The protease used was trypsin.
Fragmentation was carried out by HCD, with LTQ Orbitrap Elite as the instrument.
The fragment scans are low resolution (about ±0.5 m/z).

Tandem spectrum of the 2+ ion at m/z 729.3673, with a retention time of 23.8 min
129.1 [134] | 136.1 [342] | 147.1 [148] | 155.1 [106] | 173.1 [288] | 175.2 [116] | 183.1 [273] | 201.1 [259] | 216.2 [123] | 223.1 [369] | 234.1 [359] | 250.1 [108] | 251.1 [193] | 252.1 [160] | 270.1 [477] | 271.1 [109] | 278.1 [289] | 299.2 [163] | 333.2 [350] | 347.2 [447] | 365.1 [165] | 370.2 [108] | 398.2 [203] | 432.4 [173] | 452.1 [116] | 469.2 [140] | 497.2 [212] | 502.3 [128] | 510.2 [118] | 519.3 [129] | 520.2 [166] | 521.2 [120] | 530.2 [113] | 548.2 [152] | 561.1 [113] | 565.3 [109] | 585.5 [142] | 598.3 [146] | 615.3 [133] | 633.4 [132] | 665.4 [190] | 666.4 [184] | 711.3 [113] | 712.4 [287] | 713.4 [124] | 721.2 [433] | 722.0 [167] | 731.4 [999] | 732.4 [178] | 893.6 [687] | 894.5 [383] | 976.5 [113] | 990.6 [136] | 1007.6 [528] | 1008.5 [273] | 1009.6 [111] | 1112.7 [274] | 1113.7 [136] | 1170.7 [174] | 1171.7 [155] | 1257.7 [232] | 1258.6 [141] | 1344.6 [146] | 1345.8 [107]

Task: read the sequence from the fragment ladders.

The precursor has m/z 729.3673 and charge 2+, which gives a neutral mass of 1456.720 Da.

With water plus a proton (19.018) as the starting point, the y ladder from the C-terminus reads:
y1 147.1: +128.1 = K/Q
y2 234.1: +87.0 = S
y3 333.2: +99.1 = V
y4 432.4: +99.2 = V
y5 519.3: +86.9 = S
y6 633.4: +114.1 = N
y8 893.6: +260.2 = possibly E + M, or F + L/I, or L/I + M(+15.99), or P + Y (order not shown)
y9 1007.6: +114.0 = N
y10 1170.7: +163.1 = Y
y11 1257.7: +87.0 = S
y12 1344.6: +86.9 = S
Last y -> MH+ (whole peptide): 113.1 = L/I

The b series goes from the N-terminus, and its starting value is a proton (1.007):
b2 201.1: +200.1 = possibly A + E, or C + P, or L/I + S, or T + V (order not shown)
b? 565.3: +364.2 = a gap of unknown composition

These singly charged ions give only part of the sequence: LSSYN<260.2>NSVVS(K/Q). Mass does not tell L from I, so L stands for either.

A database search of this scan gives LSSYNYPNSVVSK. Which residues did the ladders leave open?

260.2 Da is YP, whose residues add up to 260.116.
Its calculated mass is 1456.720 Da, and the precursor gives 1456.720.

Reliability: 99%
Ions assigned:
129.1	y1-H2O
136.1	immonium Y
147.1	y1
173.1	a2
183.1	b2-H2O
201.1	b2
216.2	y2-H2O
234.1	y2
270.1	b3-H2O
333.2	y3
432.4	y4
502.3	y5-NH3
519.3	y5
548.2	b5-NH3
565.3	b5
633.4	y6
711.3	b6-NH3
712.4	y7-H2O
721.2	p-NH3++
893.6	y8
894.5	y8 iso1
1007.6	y9
1008.5	y9 iso1
1170.7	y10
1171.7	y10 iso1
1257.7	y11
1258.6	y11 iso1
1344.6	y12
1345.8	y12 iso1